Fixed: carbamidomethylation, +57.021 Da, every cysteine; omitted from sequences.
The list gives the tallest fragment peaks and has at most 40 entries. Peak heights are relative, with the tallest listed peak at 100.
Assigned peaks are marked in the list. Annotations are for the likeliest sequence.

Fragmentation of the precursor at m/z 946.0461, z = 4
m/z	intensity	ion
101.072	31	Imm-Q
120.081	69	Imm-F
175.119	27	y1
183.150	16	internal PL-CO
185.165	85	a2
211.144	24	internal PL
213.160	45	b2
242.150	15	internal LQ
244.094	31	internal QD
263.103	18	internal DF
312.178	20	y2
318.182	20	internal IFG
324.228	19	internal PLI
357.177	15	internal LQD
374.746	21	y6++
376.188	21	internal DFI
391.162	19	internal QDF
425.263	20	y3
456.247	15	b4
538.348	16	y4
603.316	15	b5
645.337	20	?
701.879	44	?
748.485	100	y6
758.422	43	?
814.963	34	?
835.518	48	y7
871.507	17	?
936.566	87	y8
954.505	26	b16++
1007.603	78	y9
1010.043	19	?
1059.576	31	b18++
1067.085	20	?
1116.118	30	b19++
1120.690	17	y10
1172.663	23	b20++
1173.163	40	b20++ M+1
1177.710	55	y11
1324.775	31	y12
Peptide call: VLQDFIIISSQHLHEFPLILIFGIATSPIIIHR, probability 99%
Modified residues: none; Chemical formula: C181H286N44O44; Monoisotopic mass: 3780.1495 Da; Error: +1.5 ppm; Matched intensity: 85%; Bond coverage: 18 of 32; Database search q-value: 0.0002; From protein: Origin recognition complex subunit 3 (ORC3, Q9UBD5); Residues: 229-261; Organism: Homo sapiens; Neutral mass: 3780.155 Da; Order not fixed by the main ion series: V1-L2, Q3-D4, I6-F16, P17-L18, P28-I29

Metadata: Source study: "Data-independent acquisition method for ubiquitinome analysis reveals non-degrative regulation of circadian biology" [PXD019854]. Sampled organism(s): Homo sapiens. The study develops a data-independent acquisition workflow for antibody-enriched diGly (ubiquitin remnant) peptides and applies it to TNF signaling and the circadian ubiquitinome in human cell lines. Sample details: strain: U2OS; material: cells; treatment: MG132 (proteasome inhibitor); dose: 10 µM; time: 4 h; medium: DMEM with 10% fetal bovine serum; extract: diGly (K-ε-GG) antibody enrichment; fraction: pool P1. Enzyme used for proteolysis: trypsin. Which instrument and fragmentation? Q Exactive and HCD.